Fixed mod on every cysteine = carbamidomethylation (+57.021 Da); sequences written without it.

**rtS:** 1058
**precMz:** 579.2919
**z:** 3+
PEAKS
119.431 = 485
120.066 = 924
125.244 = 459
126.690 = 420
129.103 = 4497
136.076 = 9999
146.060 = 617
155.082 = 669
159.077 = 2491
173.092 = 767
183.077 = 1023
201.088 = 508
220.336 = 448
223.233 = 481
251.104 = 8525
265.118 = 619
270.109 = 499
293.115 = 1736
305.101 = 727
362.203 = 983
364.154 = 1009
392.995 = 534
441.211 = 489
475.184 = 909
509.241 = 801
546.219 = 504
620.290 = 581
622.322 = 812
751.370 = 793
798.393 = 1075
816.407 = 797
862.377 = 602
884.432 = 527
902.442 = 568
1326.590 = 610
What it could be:
1) EAYEAVKEPVKGEEGT | probable, 90%
PTMs: none
Chemical formula: C75H118N18O29
Explained intensity: 53%
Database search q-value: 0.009
Assignments:
120.066	y1
136.076	imm(Y)
159.077	y2-H2O
173.092	a2
183.077	b2-H2O
201.088	b2
265.118	internal YE-CO
293.115	internal YE
364.154	b3
475.184	b4-H2O
509.241	b9 2+
546.219	b5-H2O
620.290	y6
622.322	y12 2+
798.393	y8-H2O
816.407	y8
902.442	b8-H2O

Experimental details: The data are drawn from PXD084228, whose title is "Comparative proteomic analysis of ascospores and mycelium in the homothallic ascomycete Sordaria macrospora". Sample origin: Sordaria macrospora. Recorded for this sample: genotype: wild type; medium: SWG medium. Protein cleavage by trypsin. Spectra from Q Exactive HF, fragmentation method HCD.